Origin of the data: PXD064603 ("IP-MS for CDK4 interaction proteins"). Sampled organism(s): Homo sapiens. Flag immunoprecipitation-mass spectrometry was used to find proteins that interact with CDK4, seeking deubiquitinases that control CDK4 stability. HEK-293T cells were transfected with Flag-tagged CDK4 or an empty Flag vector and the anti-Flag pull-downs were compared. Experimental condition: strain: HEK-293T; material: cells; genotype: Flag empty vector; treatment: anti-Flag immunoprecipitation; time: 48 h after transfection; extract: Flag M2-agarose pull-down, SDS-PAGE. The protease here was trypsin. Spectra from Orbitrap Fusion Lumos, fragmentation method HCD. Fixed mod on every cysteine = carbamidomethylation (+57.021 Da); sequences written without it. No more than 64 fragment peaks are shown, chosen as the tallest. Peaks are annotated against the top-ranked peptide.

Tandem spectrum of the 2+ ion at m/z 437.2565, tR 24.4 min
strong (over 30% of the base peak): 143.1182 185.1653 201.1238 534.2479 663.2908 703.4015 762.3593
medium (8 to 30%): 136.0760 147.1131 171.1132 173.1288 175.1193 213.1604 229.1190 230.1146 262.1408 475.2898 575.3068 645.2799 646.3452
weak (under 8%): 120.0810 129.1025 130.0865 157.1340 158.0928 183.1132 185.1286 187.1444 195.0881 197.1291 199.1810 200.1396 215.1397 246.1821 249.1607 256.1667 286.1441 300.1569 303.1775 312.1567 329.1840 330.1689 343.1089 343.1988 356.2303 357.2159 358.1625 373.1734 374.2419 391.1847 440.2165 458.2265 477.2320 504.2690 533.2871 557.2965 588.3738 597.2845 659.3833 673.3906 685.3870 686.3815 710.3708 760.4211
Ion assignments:
- y1, 147.1131
- y2, 246.1821
- y6, 673.3906
- y7, 760.4211
- b2, 201.1238
- b3, 329.1840
- b5, 557.2965
- y1-H2O, 129.1025
- y1-NH3, 130.0865
- b2-H2O, 183.1132
- b3-NH3, 312.1567
- b7-NH3, 710.3708
- a2, 173.1288
Leading candidate: LSQDLAVK
Conf.: 0.50
Runners-up: LTVNEAVK 0.40
More than one peptide fits the precursor and some of the fragments.
Observed mass: 872.498 Da
Probably co-isolated: GIDLTQVK, charge 2, m/z 437.26; its peaks: b2 171.1132, y3 374.2419, y4 475.2898, y5 588.3738, y6 703.4015